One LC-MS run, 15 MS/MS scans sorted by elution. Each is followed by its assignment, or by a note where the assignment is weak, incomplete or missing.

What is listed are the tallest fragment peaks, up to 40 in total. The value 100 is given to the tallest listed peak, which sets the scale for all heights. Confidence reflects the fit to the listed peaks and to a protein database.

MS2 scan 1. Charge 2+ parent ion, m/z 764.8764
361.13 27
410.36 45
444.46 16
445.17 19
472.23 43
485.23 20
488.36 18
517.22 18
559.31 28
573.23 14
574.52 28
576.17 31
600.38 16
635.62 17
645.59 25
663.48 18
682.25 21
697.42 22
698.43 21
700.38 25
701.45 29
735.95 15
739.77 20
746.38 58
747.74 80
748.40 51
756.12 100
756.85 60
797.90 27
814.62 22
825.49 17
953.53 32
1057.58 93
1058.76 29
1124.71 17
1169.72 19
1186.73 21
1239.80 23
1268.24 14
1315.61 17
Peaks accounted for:
361.13 y3 +VSR
576.17 y5 +NT
1057.58 y9
1186.73 y10 +E
1315.61 y11 +E
472.23 b3 +[+57.0215]-REE
697.42 b5 +PQ
825.49 b6 +Q
953.53 b7 +Q
559.31 y5-NH3
756.12 prec-H2O 2+
756.85 prec-NH3 2+
1058.76 y9 13C
Candidate: [+57.0215]-REEPQQQNTVSR
Estimated confidence: fairly confident

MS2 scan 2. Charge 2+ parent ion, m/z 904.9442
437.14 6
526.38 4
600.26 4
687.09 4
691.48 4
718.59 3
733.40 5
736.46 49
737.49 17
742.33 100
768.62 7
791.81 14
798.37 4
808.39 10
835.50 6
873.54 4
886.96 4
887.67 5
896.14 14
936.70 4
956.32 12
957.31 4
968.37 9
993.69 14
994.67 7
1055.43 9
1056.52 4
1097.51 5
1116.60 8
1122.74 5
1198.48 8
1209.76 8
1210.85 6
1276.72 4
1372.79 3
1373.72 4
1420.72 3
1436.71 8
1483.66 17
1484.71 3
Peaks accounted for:
526.38 y4
736.46 y6 +PL
835.50 y7 +V
936.70 y8 +T
993.69 y9 +G
1122.74 y10 +E
1209.76 y11 +S
1372.79 y12 +Y
768.62 y13 2+ +Y
437.14 b3 +[+57.0215]-SEY
600.26 b4 +Y
873.54 b7 +SEG
1420.72 b12
718.59 y6-H2O
798.37 b6-H2O
956.32 b8-H2O
1055.43 b9-H2O
896.14 prec-H2O 2+
737.49 y6 13C
957.31 b8-H2O 13C
994.67 y9 13C
1056.52 b9-H2O 13C
1210.85 y11 13C
Candidate: [+57.0215]-SEYYSEGTVPLHTLR
Estimated confidence: leaning
Close rivals: SE[+57.0215]YYSEGTVPLHTLR, doubtful

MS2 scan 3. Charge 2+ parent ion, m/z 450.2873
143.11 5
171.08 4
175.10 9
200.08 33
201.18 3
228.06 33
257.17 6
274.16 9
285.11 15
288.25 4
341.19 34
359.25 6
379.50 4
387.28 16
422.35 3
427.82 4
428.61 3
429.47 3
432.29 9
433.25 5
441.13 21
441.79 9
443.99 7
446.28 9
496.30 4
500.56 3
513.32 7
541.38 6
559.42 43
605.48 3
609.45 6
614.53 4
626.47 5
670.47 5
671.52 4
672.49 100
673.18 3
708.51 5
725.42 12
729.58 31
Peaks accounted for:
175.10 y1 +R
288.25 y2 +I
359.25 y3 +A
446.28 y4 +S
559.42 y5 +I
672.49 y6 +L
228.06 b2 +[+57.0215]-GL
341.19 b3 +L
725.42 b7
200.08 a2
513.32 a5
441.13 prec-H2O 2+
Candidate: [+57.0215]-GLLISAIR
Estimated confidence: leaning

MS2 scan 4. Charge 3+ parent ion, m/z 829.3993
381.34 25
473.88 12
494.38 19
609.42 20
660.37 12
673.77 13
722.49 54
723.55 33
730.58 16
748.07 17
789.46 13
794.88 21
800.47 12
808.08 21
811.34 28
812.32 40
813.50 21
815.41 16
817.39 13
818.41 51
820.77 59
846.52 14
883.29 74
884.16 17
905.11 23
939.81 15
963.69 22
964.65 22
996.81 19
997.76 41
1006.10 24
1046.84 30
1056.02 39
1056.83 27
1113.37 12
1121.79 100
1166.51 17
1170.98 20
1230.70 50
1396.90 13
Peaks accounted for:
381.34 y3 +PHK
494.38 y4 +L
609.42 y5 +D
722.49 y6 +L
963.69 y8 +QI
905.11 y15 2+
1056.02 y18 2+ +TTV
748.07 y19 3+ +M
815.41 b7
1166.51 b10 +SYT
883.29 b15 2+
939.81 b16 2+ +L
1170.98 b20 2+
1046.84 y18-H2O 2+
660.37 b6-H2O
817.39 b14-H2O 2+
Candidate: [+57.0215]-GMMTTVHSYTNDQQILDLPHK
Estimated confidence: leaning

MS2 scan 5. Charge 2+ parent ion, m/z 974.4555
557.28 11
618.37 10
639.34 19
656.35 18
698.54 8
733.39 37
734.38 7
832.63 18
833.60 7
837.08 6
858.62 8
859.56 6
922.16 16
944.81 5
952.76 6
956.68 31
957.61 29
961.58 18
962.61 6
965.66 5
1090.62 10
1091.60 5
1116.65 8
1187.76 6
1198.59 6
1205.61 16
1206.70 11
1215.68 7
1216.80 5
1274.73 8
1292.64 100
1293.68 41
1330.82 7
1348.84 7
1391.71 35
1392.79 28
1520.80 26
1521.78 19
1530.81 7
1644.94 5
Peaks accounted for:
618.37 y5
733.39 y6 +D
832.63 y7 +V
961.58 y8 +E
1090.62 y9 +E
1205.61 y10 +D
1292.64 y11 +S
1391.71 y12 +V
1520.80 y13 +E
557.28 b5
656.35 b6 +V
858.62 b8 +SD
1116.65 b10 +EE
1215.68 b11 +V
1330.82 b12 +D
1274.73 y11-H2O
639.34 b6-NH3
1198.59 b11-NH3
965.66 prec-H2O 2+
734.38 y6 13C
833.60 y7 13C
962.61 y8 13C
1091.60 y9 13C
1206.70 y10 13C
1216.80 b11 13C
1293.68 y11 13C
1392.79 y12 13C
1521.78 y13 13C
Candidate: AENLEVSDEEVDAE[+57.0215]LTK
Estimated confidence: tentative
Close rivals: AENLEVSDEEVDAELTK[+57.0215], doubtful

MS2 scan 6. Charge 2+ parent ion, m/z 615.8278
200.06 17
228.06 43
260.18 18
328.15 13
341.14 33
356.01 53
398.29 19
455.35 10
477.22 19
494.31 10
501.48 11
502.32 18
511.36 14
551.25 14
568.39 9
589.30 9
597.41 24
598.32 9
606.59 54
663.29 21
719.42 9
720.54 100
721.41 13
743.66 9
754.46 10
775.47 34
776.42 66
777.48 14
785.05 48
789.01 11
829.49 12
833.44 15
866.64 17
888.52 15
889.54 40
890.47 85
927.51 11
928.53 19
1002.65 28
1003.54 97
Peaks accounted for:
477.22 y4
663.29 y5 +W
720.54 y6 +G
833.44 y7 +L
890.47 y8 +G
1003.54 y9 +I
502.32 y9 2+
228.06 b2 +[+57.0215]-AV
341.14 b3 +I
398.29 b4 +G
511.36 b5 +L
568.39 b6 +G
754.46 b7 +W
606.59 prec-H2O 2+
721.41 y6 13C
Candidate: [+57.0215]-AVIGLGWDTNK
Estimated confidence: tentative

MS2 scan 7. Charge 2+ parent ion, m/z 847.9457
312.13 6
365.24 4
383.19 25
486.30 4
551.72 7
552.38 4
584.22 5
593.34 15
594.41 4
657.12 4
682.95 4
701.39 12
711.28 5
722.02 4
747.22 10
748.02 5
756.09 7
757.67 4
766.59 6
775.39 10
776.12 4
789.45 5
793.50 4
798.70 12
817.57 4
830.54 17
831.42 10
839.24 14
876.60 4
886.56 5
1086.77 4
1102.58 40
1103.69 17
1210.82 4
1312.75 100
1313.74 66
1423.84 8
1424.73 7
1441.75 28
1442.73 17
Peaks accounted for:
584.22 y4
747.22 y5 +Y
1102.58 y8 +PEE
551.72 y8 2+
1312.75 y10 +PL
657.12 y10 2+
1441.75 y11 +E
383.19 b3 +[+26.0157]-VKE
593.34 b5 +PL
1210.82 b10
1423.84 y11-H2O
365.24 b3-H2O
839.24 prec-H2O 2+
594.41 b5 13C
1103.69 y8 13C
1313.74 y10 13C
1442.73 y11 13C
Candidate: [+26.0157]-VKEPLPEEYVYFR
Estimated confidence: leaning

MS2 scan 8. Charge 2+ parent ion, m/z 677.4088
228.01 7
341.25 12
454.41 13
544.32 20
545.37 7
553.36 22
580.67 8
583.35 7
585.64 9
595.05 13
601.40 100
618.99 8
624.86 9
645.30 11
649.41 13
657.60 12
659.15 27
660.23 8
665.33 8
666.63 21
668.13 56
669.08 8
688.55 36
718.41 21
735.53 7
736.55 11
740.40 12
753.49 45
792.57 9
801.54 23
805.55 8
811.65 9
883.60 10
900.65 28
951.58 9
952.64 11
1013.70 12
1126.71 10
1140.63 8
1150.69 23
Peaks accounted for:
544.32 y6
601.40 y7 +G
688.55 y8 +S
801.54 y9 +L
900.65 y10 +V
1013.70 y11 +I
1126.71 y12 +L
228.01 b2 +[+57.0215]-GL
341.25 b3 +L
454.41 b4 +I
553.36 b5 +V
666.63 b6 +L
753.49 b7 +S
1150.69 b12
583.35 y7-H2O
883.60 y10-NH3
735.53 b7-H2O
792.57 b8-H2O
668.13 prec-H2O 2+
545.37 y6 13C
Candidate: [+57.0215]-GLLIVLSGPSGVGK
Estimated confidence: leaning

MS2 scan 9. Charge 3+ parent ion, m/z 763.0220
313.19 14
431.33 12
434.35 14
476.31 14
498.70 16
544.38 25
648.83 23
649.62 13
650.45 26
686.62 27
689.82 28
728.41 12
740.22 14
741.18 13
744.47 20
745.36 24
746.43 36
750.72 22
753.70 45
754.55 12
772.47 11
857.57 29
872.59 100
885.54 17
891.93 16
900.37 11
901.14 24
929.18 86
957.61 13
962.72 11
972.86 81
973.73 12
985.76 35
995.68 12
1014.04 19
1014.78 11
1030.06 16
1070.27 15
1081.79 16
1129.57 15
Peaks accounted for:
885.54 y7
1129.57 y9 +DE
650.45 y11 2+ +GL
772.47 y13 2+ +ED
872.59 y15 2+ +SI
929.18 y16 2+ +I
985.76 y17 2+ +I
431.33 b3 +[+57.0215]-YPI
544.38 b4 +I
744.47 b6 +SI
Candidate: [+57.0215]-YPIISIEDGLDENDWEGHK
Estimated confidence: doubtful

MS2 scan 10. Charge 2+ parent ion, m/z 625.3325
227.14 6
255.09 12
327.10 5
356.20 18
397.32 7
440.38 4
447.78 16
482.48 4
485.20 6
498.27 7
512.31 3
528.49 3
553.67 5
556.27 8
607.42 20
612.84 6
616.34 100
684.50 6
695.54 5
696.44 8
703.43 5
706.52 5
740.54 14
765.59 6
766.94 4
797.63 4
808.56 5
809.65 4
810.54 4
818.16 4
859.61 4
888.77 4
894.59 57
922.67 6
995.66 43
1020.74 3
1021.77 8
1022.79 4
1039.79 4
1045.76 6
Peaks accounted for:
485.20 y3 +YFR
556.27 y4 +A
684.50 y5 +Q
797.63 y6 +L
894.59 y7 +P
447.78 y7 2+
995.66 y8 +T
255.09 b2 +[+26.0157]-VE
356.20 b3 +T
765.59 b7
227.14 a2
616.34 prec-H2O 2+
Candidate: [+26.0157]-VETPLQAYFR
Estimated confidence: leaning

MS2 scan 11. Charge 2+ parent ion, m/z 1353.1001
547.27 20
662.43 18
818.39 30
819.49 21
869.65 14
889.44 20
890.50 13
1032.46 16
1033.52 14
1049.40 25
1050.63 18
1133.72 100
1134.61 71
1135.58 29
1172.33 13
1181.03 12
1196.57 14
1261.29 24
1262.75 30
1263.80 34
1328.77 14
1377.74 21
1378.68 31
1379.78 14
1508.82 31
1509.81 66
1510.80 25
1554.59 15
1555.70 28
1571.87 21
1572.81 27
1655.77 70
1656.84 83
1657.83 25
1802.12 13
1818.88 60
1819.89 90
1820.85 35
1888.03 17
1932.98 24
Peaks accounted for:
547.27 y5
662.43 y6 +D
818.39 y8 +GV
889.44 y9 +A
1133.72 y11 +PF
1262.75 y12 +E
1377.74 y13 +D
1508.82 y14 +M
1655.77 y15 +F
1818.88 y16 +Y
1181.03 y21 2+
1261.29 y22 2+ +C[+57.0215]
1328.77 b11
1572.81 b13 +DE
1888.03 b16 +PFA
1172.33 y21-H2O 2+
869.65 b8-H2O
1032.46 b9-H2O
1554.59 b13-H2O
1555.70 b13-NH3
890.50 y9 13C
1134.61 y11 13C
1656.84 y15 13C
Candidate: ALC[+57.0215]QN[+0.9840]ADIYFMDEPFAGVDAATER
Estimated confidence: leaning
Close rivals: ALC[+57.0215]Q[+0.9840]NADIYFMDEPFAGVDAATER, doubtful

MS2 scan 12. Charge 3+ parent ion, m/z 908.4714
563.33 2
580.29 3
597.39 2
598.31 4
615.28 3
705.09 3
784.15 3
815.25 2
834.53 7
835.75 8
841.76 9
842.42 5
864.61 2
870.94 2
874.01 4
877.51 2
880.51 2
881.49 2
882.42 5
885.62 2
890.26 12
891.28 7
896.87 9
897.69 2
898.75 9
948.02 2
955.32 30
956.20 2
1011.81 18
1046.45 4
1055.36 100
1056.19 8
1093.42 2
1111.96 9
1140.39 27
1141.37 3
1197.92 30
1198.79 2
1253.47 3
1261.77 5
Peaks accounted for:
563.33 y9 2+
784.15 y14 2+
834.53 y15 2+ +T
898.75 y16 2+ +Q
955.32 y17 2+ +I
1011.81 y18 2+ +L
1055.36 y19 2+ +S
1111.96 y20 2+ +I
1140.39 y21 2+ +G
1197.92 y22 2+ +D
1261.77 y23 2+ +Q
615.28 b6
597.39 b6-H2O
598.31 b6-NH3
841.76 y23 3+ or b17-H2O 2+
Candidate: NSQDGISLIQTAEGALTETH[+57.0215]AILQR
Estimated confidence: doubtful
Close rivals: NSQDGISLIQTAEGALTE[+57.0215]THAILQR, doubtful

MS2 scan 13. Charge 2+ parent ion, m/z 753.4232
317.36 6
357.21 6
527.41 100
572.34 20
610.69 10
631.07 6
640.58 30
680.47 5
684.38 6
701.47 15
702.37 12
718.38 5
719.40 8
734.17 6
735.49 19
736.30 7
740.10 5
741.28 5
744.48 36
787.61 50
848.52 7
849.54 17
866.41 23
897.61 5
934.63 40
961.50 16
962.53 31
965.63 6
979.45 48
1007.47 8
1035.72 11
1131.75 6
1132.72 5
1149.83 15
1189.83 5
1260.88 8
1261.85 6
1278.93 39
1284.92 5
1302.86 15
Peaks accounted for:
317.36 y3 +LGK
527.41 y5 +PI
640.58 y6 +I
787.61 y7 +F
934.63 y8 +F
1035.72 y9 +T
1149.83 y10 +N
1278.93 y11 +E
357.21 b3 +[+57.0215]-GIE
572.34 b5 +NT
719.40 b6 +F
866.41 b7 +F
979.45 b8 +I
1189.83 b10 +PI
1302.86 b11 +L
1131.75 y10-H2O
1260.88 y11-H2O
631.07 y11-H2O 2+
701.47 b6-H2O
848.52 b7-H2O
849.54 b7-NH3
961.50 b8-H2O
962.53 b8-NH3
1284.92 b11-H2O
744.48 prec-H2O 2+
Candidate: [+57.0215]-GIENTFFIPILGK
Estimated confidence: leaning

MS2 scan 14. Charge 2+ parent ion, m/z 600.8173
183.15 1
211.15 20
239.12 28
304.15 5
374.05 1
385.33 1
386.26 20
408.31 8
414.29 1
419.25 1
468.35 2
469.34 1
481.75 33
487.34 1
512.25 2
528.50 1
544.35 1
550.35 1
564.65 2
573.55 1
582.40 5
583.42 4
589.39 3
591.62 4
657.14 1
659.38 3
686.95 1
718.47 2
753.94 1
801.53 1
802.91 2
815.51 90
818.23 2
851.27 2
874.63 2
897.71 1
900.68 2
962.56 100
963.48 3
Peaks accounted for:
304.15 y2 +ER
589.39 y5 +GLD
815.51 y7 +PE
408.31 y7 2+
962.56 y8 +F
481.75 y8 2+
239.12 b2 +[+26.0157]-IV
386.26 b3 +F
211.15 a2
963.48 y8 13C
Candidate: [+26.0157]-IVFPEGLDER
Estimated confidence: tentative

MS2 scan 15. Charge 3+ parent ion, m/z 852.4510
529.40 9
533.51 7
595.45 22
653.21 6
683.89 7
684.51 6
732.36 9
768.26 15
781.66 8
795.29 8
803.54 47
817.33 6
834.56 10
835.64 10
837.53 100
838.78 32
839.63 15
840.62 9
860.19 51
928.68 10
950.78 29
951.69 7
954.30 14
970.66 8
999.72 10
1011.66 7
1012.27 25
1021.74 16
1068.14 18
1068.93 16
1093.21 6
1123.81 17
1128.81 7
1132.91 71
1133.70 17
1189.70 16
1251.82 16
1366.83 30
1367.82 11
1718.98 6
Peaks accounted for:
837.53 y7
950.78 y8 +I
1021.74 y9 +A
1189.70 y11 +PA
595.45 y11 2+
653.21 y12 2+ +D
970.66 b7
1251.82 b10 +PLA
1366.83 b11 +D
683.89 b11 2+
732.36 b12 2+ +P
768.26 b13 2+ +A
803.54 b14 2+ +A
1718.98 b15 +I
860.19 b15 2+
951.69 y8 13C
1367.82 b11 13C
Candidate: [+57.0215]-IVWHFDDPLADPAAIPLYFVAK
Estimated confidence: doubtful
Close rivals: IVWH[+57.0215]FDDPLADPAAIPLYFVAK, doubtful

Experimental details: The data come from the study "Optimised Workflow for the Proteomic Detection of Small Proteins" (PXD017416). The sample comes from Bacillus subtilis subsp. subtilis str. 168. Experimental condition: strain: 168 trp+; material: cells; extract: trypsin digest; method: LTQ Orbitrap Elite, CID. The proteins had been digested by trypsin. Frag. method: CID. MS2 resolution: low (0.5 m/z tolerance).